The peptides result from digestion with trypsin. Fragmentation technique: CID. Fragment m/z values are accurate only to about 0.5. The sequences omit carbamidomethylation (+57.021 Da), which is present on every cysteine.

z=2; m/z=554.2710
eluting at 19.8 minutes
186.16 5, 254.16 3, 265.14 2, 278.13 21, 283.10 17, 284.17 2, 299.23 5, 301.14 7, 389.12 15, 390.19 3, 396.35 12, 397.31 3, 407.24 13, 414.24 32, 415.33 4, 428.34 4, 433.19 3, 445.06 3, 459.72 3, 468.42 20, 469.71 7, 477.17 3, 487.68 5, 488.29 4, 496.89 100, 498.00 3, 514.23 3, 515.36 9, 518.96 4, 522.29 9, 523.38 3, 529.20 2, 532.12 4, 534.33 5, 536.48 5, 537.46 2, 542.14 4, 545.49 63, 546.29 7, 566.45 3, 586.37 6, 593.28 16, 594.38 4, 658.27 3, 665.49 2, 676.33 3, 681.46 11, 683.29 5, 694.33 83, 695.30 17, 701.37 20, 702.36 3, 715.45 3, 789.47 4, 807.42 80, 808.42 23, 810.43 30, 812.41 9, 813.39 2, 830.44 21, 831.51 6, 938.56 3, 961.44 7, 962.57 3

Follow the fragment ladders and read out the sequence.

The neutral mass of the precursor (m/z 554.2710, 2+) is 1106.527 Da.

We read the y series from the C-terminus, starting from water plus a proton (19.018):
y2 278.13: +259.11 = perhaps C(+57.02) + V, or K/Q + M (order unknown)
y3 407.24: +129.11 = E
y4 522.29: +115.05 = D
y5 593.28: +70.99 = A
y6 694.33: +101.05 = T
y7 807.42: +113.09 = L/I
MH+ minus the last y ion: 300.11 = perhaps H + Y, or N + W (order unknown)

b series from the N-terminal end, starting value H+ (1.007):
b 301.14: +300.13 = perhaps H + Y, or N + W (order unknown)
b 414.24: +113.10 = L/I
b 515.36: +101.12 = T
b 586.37: +71.01 = A
b 701.37: +115.00 = D
b 830.44: +129.07 = E
b 961.44: +131.00 = M
From the end of the b ladder to the whole peptide (MH+, less water): 128.08 = K/Q

Partial sequence: {300.13}LTADEM(K/Q). Read L as L or I.

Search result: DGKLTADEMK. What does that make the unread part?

The gap of 300.13 is DGK, calculated 300.143.
Whole peptide: calculated 1106.528 Da, measured 1106.527.

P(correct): 0.99
Annotated peaks: 278.13 (y(2)); 407.24 (y(3)); 522.29 (y(4)); 593.28 (y(5)); 694.33 (y(6)); 807.42 (y(7)); 468.42 (y(8)++); 496.89 (y(9)++); 301.14 (b(3)); 414.24 (b(4)); 515.36 (b(5)); 586.37 (b(6)); 701.37 (b(7)); 830.44 (b(8)); 961.44 (b(9)); 389.12 (y(3)-H2O); 676.33 (y(6)-H2O); 789.47 (y(7)-H2O); 283.10 (b(3)-H2O); 396.35 (b(4)-H2O); 683.29 (b(7)-H2O); 812.41 (b(8)-H2O); 545.49 (parent-H2O++); 415.33 (b(4) isotope); 523.38 (y(4) isotope); 594.38 (y(5) isotope); 695.30 (y(6) isotope); 702.36 (b(7) isotope); 808.42 (y(7) isotope); 831.51 (b(8) isotope); 962.57 (b(9) isotope)